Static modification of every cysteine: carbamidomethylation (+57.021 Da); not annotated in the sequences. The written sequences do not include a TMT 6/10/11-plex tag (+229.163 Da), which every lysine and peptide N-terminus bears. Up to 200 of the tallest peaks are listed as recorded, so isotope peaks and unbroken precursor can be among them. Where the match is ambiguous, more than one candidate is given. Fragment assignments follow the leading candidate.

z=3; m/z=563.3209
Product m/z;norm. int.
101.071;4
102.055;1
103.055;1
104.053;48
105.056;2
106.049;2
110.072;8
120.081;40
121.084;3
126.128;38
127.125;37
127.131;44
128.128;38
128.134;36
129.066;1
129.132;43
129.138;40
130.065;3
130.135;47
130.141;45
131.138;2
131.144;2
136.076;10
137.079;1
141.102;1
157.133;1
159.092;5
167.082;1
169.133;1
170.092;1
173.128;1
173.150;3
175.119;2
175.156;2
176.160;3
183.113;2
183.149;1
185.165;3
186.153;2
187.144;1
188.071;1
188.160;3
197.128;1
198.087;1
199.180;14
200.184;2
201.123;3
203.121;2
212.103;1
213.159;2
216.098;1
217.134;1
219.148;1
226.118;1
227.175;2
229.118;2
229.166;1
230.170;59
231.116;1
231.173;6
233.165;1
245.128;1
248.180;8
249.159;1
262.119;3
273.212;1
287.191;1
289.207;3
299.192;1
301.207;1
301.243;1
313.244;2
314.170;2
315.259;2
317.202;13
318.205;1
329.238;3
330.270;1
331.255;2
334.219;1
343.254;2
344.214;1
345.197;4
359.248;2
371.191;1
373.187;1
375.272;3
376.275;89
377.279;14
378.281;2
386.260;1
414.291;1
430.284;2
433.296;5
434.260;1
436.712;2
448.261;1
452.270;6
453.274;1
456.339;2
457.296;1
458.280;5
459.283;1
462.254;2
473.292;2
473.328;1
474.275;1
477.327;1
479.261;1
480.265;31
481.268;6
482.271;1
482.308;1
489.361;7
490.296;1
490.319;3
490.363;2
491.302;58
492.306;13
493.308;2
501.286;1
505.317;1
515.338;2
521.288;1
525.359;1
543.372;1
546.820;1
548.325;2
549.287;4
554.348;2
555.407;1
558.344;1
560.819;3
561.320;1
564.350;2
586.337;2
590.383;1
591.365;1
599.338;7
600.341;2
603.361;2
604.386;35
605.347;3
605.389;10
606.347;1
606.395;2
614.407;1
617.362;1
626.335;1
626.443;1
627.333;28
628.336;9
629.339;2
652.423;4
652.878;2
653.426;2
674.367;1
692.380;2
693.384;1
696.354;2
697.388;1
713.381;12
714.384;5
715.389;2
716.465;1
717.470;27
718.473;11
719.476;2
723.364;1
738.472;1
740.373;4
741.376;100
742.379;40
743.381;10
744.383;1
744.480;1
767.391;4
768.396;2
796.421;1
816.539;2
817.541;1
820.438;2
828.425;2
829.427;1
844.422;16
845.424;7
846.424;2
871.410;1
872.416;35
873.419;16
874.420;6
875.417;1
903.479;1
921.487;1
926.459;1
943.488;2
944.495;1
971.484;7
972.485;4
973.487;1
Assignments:
376.275	y1 +K
491.302	y2 +D
604.386	y3 +I
717.470	y4 +L
816.539	y5 +V
317.202	b1 +S
480.265	b2 +Y
627.333	b3 +F
741.376	b4 +N
872.416	b5 +M
971.484	b6 +V
359.248	y1-NH3
473.292	y2-H2O
474.275	y2-NH3
462.254	b2-H2O
723.364	b4-H2O
289.207	a1
452.270	a2
599.338	a3
713.381	a4
844.422	a5
943.488	a6
185.165	internal VL-CO
199.180	internal LI-CO
201.123	internal ID-CO
203.121	internal MV-CO
213.159	internal VL
227.175	internal LI
229.118	internal ID
231.116	internal MV
262.119	internal FN
104.053	immonium M
120.081	immonium F
136.076	immonium Y
230.170	cleaved tag
126.128	tag reporter
127.125	tag reporter
127.131	tag reporter
128.128	tag reporter
128.134	tag reporter
129.132	tag reporter
129.138	tag reporter
130.135	tag reporter
130.141	tag reporter
131.138	tag reporter
131.144	tag reporter
105.056	immonium M iso1
121.084	immonium F iso1
137.079	immonium Y iso1
200.184	internal LI-CO iso1
231.173	cleaved tag iso1
318.205	b1 iso1
377.279	y1 iso1
378.281	y1 iso2
453.274	a2 iso1
481.268	b2 iso1
482.271	b2 iso2
492.306	y2 iso1
493.308	y2 iso2
600.341	a3 iso1
605.389	y3 iso1
606.395	y3 iso2
628.336	b3 iso1
629.339	b3 iso2
714.384	a4 iso1
715.389	a4 iso2
718.473	y4 iso1
719.476	y4 iso2
742.379	b4 iso1
743.381	b4 iso2
744.383	b4 iso3
817.541	y5 iso1
845.424	a5 iso1
846.424	a5 iso2
873.419	b5 iso1
874.420	b5 iso2
875.417	b5 iso3
944.495	a6 iso1
972.485	b6 iso1
973.487	b6 iso2
Best match: SYFNMVLIDK [99%]
PTMs: only the fixed ones
Chemical formula: C73[13C]8H128N14[15N]2O20S
Calculated monoisotopic mass: 1686.9421 Da
Precursor mass error: -0.7 ppm
Matched intensity: 85%
Precursor neutral mass: 1686.941 Da

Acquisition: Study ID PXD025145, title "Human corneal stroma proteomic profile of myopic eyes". The sample derives from Homo sapiens. Recorded for this sample: run type: fraction series; material: corneal stroma tissue (surgical lenticule); clinical group: myopia; tmt channels: low myopia (3 pools) and high myopia (3 pools); fraction: fraction 14. Enzyme: trypsin. Spectra were recorded on Q Exactive using HCD fragmentation.